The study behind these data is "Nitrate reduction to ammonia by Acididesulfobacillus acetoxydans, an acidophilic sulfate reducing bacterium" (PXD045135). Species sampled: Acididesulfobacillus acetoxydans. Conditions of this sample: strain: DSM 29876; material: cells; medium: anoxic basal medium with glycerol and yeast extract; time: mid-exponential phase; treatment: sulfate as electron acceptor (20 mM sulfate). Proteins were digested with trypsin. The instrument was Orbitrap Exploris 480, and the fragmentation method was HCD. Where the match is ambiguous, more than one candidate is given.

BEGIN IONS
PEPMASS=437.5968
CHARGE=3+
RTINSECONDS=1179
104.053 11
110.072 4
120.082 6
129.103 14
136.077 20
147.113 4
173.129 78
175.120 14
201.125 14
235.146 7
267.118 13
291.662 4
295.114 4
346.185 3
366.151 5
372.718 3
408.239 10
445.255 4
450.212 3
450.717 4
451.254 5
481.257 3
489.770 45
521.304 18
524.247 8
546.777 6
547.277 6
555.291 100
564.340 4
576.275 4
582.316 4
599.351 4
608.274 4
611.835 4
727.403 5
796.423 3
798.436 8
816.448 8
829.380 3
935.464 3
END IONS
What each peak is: 147.113 = y1 +K; 816.448 = y8; 521.304 = y10^2 +PK; 599.351 = y12^2 +GV; 129.103 = y1-H2O; 798.436 = y8-H2O
Candidate: IGVPKGDVDLAVK (confidence 0.90)
Elemental formula: C59H103N15O18; Precursor error: +6.1 ppm; Matched intensity: 12%; Bonds covered: 4 of 12; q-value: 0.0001; Source protein: MarR-type HTH domain (DEACI_0670, A0A8S0WW30); Organism: Acididesulfobacillus acetoxydans; Measured neutral mass: 1309.769 Da